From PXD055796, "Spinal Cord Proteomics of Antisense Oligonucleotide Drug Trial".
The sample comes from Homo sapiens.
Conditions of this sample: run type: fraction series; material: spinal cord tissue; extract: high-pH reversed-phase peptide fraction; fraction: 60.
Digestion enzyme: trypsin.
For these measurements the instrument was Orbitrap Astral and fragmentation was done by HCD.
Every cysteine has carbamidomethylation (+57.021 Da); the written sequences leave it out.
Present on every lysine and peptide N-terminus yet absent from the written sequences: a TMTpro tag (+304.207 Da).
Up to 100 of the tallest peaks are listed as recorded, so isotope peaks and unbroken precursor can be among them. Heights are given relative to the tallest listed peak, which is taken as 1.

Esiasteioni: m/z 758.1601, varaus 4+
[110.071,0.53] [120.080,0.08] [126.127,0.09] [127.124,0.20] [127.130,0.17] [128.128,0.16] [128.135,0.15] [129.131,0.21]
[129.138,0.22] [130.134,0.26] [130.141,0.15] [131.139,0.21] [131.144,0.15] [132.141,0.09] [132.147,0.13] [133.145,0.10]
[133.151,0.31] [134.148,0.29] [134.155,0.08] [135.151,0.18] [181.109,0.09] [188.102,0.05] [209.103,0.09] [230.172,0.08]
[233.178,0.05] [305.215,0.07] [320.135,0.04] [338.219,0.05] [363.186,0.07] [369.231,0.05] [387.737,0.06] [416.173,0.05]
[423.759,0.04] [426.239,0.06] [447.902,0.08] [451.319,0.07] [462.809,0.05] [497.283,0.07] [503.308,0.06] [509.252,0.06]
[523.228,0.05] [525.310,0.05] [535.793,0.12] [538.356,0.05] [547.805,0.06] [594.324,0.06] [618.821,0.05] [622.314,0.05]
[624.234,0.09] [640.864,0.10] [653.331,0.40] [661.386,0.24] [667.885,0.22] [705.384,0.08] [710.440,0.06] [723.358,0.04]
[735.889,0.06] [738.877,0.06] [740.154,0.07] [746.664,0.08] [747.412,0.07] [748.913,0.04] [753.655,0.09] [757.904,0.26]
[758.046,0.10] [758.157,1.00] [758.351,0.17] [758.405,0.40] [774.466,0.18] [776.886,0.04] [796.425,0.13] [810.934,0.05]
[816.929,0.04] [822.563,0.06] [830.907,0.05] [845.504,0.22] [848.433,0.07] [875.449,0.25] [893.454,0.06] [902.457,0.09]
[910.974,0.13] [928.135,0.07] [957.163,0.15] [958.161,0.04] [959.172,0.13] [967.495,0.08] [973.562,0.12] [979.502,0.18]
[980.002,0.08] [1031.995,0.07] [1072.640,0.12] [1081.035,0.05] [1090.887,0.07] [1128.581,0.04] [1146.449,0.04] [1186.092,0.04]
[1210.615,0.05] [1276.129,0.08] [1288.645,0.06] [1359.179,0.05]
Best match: DLGALAQVHAENGDIVEEEQKR
Est. probability: 0.90
Next best: -
Molecular formula: C117[13C]14H215N33[15N]4O44
Monoisotopic mass: 3028.6075 Da
Intensity explained: 67%
Backbone bonds with an ion: 10 of 21
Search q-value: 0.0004
Source protein: Dihydropyrimidinase-related protein 4 (DPYSL4, O14531)
Order taken from the database: D1-A4, N12-D14, I15-E17, E18-R22
Assignments: 110.071 (immonium H), 126.127 (tag reporter), 127.124 (tag reporter), 127.130 (tag reporter), 128.128 (tag reporter), 128.135 (tag reporter), 129.131 (tag reporter), 129.138 (tag reporter), 130.134 (tag reporter), 130.141 (tag reporter), 131.139 (tag reporter), 131.144 (tag reporter), 132.141 (tag reporter), 132.147 (tag reporter), 133.145 (tag reporter), 133.151 (tag reporter), 134.148 (tag reporter), 134.155 (tag reporter), 135.151 (tag reporter), 181.109 (internal HA-CO), 209.103 (internal HA), 305.215 (intact tag), 423.759 (y4-H2O++), 497.283 (y5++), 640.864 (b10++), 653.331 (y14+++), 661.386 (b4), 667.885 (y8++), 705.384 (b11++), 753.655 (precursor-H2O++++), 758.157 (precursor++++), 758.405 (precursor++++ iso1), 774.466 (b5), 810.934 (y11++), 845.504 (b6), 848.433 (b14++), 875.449 (y12++), 902.457 (y13-NH3++), 910.974 (y13++), 973.562 (b7), 979.502 (y14++), 980.002 (y14++ iso1), 1072.640 (b8), 1128.581 (y17++)